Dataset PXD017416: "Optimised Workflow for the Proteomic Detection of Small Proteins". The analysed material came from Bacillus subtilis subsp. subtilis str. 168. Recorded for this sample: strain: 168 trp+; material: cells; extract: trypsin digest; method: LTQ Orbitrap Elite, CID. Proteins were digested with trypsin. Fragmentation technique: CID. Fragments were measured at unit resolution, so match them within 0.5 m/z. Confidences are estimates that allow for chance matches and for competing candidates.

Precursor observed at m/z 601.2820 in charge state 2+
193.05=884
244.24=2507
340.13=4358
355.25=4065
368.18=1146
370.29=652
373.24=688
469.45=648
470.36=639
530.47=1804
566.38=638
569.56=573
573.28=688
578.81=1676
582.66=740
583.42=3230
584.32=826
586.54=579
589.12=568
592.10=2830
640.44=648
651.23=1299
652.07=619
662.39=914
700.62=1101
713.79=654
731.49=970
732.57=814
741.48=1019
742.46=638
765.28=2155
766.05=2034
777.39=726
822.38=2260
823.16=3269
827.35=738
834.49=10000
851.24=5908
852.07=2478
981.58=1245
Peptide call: [+57.0215]-YFGDGMVIDK
Estimated confidence: strong, 85%
Also possible: anything else, very weak, 15%
PTMs: carbamidomethylation on the N-terminus | Theoretical neutral mass: 1200.5485 Da | Cleavages seen: 5 of 9 | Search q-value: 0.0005 | Protein: Oligopeptidase PepF (pepF, O31605) | Species: Bacillus subtilis | Precursor neutral mass: 1200.549 Da | Residues whose order the peaks leave open: G5-V7, I8-K10
Peaks accounted for: [(193.05, "a1"), (244.24, "y2-H2O"), (340.13, "a2"), (368.18, "b2"), (592.10, "prec-H2O 2+"), (662.39, "y6"), (777.39, "y7"), (827.35, "b7"), (834.49, "y8"), (981.58, "y9")]